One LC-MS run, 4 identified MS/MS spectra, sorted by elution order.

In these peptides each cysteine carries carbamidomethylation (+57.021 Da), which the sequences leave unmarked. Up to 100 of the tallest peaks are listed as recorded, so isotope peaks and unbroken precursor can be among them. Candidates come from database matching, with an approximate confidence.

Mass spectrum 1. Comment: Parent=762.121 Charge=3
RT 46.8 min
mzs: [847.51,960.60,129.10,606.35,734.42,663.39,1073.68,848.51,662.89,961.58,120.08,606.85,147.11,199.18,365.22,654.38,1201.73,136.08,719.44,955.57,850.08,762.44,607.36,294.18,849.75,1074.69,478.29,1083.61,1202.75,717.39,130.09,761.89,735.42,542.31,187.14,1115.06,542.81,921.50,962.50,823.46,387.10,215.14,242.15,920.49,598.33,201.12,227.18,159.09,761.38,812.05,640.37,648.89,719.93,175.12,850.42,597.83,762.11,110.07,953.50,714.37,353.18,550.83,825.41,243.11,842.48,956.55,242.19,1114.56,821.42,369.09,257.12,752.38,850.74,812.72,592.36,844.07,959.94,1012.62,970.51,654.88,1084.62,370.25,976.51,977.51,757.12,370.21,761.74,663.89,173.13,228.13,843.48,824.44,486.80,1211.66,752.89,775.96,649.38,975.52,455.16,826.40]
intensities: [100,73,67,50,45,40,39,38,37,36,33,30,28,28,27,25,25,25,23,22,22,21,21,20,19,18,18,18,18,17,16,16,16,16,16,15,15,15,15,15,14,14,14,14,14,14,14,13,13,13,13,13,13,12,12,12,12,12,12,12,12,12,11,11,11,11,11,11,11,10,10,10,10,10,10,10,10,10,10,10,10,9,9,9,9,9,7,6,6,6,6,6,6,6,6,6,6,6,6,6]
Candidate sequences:
1) IKQKQSELQQLILQQIAFK (confidence 0.99)
Share of listed intensity explained: 59%
Backbone bonds with an ion: 12 of 18
Protein: Transcription factor Dp family member 3 (TFDP3, Q5H9I0)
Observed mass: 2283.341 Da
Peak assignments:
ion	m/z
imm(F)	120.08
y1-18	129.10
y1-17	130.09
y1	147.11
int(LI-28)	199.18
int(LI)	227.18
int(LQ)	242.15
b2	242.19
int(QQ)	257.12
y2	294.18
y3	365.22
int(LQQ)	370.21
b3	370.25
b9^2+	542.31
b9^2+ isotope	542.81
b10-17^2+	597.83
b10-17^2+ isotope	598.33
b10^2+	606.35
b10^2+ isotope	606.85
b11-17^2+	654.38
b11-17^2+ isotope	654.88
b11^2+	662.89
b11^2+ isotope	663.39
b11^2+ 2nd isotope	663.89
y6-17	717.39
b12^2+	719.44
y6	734.42
y6 isotope	735.42
b13^2+	775.96
b7	842.48
b7 isotope	843.48
y7	847.51
y7 isotope	848.51
b8	955.57
y8	960.60
y9	1073.68
y9 isotope	1074.69
b9	1083.61
b9 isotope	1084.62
y10	1201.73
y10 isotope	1202.75

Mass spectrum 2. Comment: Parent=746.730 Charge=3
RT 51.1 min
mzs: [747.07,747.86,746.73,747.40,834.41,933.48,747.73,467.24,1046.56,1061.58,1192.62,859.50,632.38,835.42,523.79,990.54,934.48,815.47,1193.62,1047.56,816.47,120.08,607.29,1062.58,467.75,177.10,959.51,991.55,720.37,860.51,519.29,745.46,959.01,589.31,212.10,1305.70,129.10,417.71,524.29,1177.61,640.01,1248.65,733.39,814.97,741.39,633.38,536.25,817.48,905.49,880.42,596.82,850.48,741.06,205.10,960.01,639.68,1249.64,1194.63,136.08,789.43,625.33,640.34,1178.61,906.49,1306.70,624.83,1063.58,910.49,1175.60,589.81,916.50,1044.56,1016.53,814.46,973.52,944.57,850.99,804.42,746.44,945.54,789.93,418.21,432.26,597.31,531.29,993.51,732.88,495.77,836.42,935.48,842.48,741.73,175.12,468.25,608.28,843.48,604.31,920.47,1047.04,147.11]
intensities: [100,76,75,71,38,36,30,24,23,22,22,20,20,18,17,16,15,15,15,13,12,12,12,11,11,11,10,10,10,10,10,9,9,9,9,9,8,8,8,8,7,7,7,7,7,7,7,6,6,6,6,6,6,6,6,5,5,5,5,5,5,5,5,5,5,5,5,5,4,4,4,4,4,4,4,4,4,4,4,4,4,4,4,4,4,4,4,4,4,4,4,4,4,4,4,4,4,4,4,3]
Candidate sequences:
1) RTYDALNVLMAMNIISREK (confidence 0.99)
Share of listed intensity explained: 74%
Backbone bonds with an ion: 13 of 18
Protein: Transcription factor Dp family member 3 (TFDP3, Q5H9I0)
Observed mass: 2237.168 Da
Peak assignments:
ion	m/z
y1-18	129.10
imm(Y)	136.08
y1	147.11
b7^2+	417.71
b7^2+ isotope	418.21
y3	432.26
b8^2+	467.24
b8^2+ isotope	467.75
b8^2+ 2nd isotope	468.25
y8^2+	495.77
y4	519.29
b9^2+	523.79
b9^2+ isotope	524.29
y9^2+	531.29
b4	536.25
b10^2+	589.31
b10^2+ isotope	589.81
y10^2+	596.82
y10^2+ isotope	597.31
b5	607.29
b5 isotope	608.28
b11^2+	624.83
b11^2+ isotope	625.33
y5	632.38
y5 isotope	633.38
b6	720.37
prec-17^3+	741.06
prec-17^3+ isotope	741.39
prec-17^3+ 2nd isotope	741.73
prec^3+	746.73
prec^3+ isotope	747.07
prec^3+ 2nd isotope	747.40
prec^3+ 3rd isotope	747.73
b7	834.41
b7 isotope	835.42
b7 2nd isotope	836.42
y7-17	842.48
y7-17 isotope	843.48
y7	859.50
y7 isotope	860.51
a8	905.49
a8 isotope	906.49
b8	933.48
b8 isotope	934.48
b8 2nd isotope	935.48
y8-17	973.52
y8	990.54
y8 isotope	991.55
y9-17	1044.56
b9	1046.56
b9 isotope	1047.56
y9	1061.58
y9 isotope	1062.58
y9 2nd isotope	1063.58
y10-17	1175.60
b10	1177.61
b10 isotope	1178.61
y10	1192.62
y10 isotope	1193.62
y10 2nd isotope	1194.63
b11	1248.65
b11 isotope	1249.64
y11	1305.70
y11 isotope	1306.70

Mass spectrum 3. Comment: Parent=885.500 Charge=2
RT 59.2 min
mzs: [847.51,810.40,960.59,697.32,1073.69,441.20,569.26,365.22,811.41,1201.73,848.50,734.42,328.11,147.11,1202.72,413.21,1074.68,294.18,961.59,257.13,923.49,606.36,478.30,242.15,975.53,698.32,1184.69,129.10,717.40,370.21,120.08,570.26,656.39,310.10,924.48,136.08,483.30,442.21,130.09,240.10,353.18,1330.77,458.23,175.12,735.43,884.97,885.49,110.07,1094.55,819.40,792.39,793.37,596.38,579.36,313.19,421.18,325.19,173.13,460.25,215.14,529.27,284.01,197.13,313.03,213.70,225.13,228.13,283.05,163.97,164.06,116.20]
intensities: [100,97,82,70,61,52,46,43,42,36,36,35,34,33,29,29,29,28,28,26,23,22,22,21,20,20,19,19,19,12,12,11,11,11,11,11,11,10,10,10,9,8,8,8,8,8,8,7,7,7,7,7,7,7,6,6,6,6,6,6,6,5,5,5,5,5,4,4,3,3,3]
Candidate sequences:
1) (-17.03)-QSELQQLILQQIAFK (confidence 0.99)
Share of listed intensity explained: 81%
Backbone bonds with an ion: 12 of 14
Protein: Transcription factor Dp family member 3 (TFDP3, Q5H9I0)
Observed mass: 1768.985 Da
Peak assignments:
ion	m/z
imm(F)	120.08
y1-18	129.10
y1-17	130.09
y1	147.11
int(LQ)	242.15
int(QQ)	257.13
y2	294.18
b3-18	310.10
int(QIA)	313.19
b3	328.11
y3	365.22
int(LQQ)	370.21
a4	413.21
b4	441.20
b4 isotope	442.21
int(SELQ)	458.23
y4	478.30
int(LQQL)	483.30
b5	569.26
b5 isotope	570.26
y5	606.36
b6	697.32
b6 isotope	698.32
y6-17	717.40
y6	734.42
y6 isotope	735.43
b7-18	792.39
b7-17	793.37
b7	810.40
b7 isotope	811.41
y7	847.51
b8	923.49
b8 isotope	924.48
y8	960.59
y8 isotope	961.59
y9	1073.69
y10-17	1184.69
y10	1201.73
y10 isotope	1202.72

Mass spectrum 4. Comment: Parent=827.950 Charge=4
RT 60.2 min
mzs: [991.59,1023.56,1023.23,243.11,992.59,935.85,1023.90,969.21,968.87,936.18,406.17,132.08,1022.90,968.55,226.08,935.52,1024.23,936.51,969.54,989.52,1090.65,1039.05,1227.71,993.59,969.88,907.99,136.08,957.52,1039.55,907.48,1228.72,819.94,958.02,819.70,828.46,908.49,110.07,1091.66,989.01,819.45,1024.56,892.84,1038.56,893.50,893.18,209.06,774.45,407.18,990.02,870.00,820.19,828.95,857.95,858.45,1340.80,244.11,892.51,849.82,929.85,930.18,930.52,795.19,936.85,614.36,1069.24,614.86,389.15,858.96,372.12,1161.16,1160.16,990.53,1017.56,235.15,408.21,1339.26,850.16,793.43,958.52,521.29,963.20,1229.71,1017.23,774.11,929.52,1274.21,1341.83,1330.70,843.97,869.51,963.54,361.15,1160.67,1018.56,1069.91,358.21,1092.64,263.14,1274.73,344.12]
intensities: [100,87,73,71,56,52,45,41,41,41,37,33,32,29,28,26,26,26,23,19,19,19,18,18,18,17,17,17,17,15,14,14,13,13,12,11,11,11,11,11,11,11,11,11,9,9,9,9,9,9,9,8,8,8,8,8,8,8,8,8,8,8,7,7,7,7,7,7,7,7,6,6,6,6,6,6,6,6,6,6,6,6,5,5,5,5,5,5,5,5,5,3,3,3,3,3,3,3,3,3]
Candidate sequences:
1) NQYVEEQVSQRPLPNSVIHVPFIIISSSK (confidence 0.99)
Share of listed intensity explained: 66%
Backbone bonds with an ion: 12 of 28
Protein: Transcription factor Dp family member 3 (TFDP3, Q5H9I0)
Observed mass: 3307.771 Da
Peak assignments:
ion	m/z
imm(H)	110.07
imm(Y)	136.08
b2-17	226.08
int(YV-28)	235.15
b2	243.11
b2 isotope	244.11
int(YV)	263.14
int(PFI)	358.21
b3-17	389.15
b3	406.17
b3 isotope	407.18
y4	408.21
y5	521.29
y11^2+	614.36
y11^2+ isotope	614.86
y16^2+	869.51
y24^3+	892.51
y24^3+ isotope	892.84
y24^3+ 2nd isotope	893.18
y25^3+	935.52
y25^3+ isotope	935.85
y25^3+ 2nd isotope	936.18
y25^3+ 3rd isotope	936.51
y26^3+	968.55
y26^3+ isotope	968.87
y26^3+ 2nd isotope	969.21
y26^3+ 3rd isotope	969.54
y9	991.59
y9 isotope	992.59
y9 2nd isotope	993.59
y27^3+	1022.90
y27^3+ isotope	1023.23
y27^3+ 2nd isotope	1023.56
y27^3+ 3rd isotope	1023.90
y10	1090.65
y10 isotope	1091.66
y21^2+	1160.16
y21^2+ isotope	1160.67
y21^2+ 2nd isotope	1161.16
y11	1227.71
y11 isotope	1228.72
y11 2nd isotope	1229.71
y12	1340.80

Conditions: The sample originates from Homo sapiens. Peptides were generated by digestion with trypsin. MS/MS fragmentation: HCD.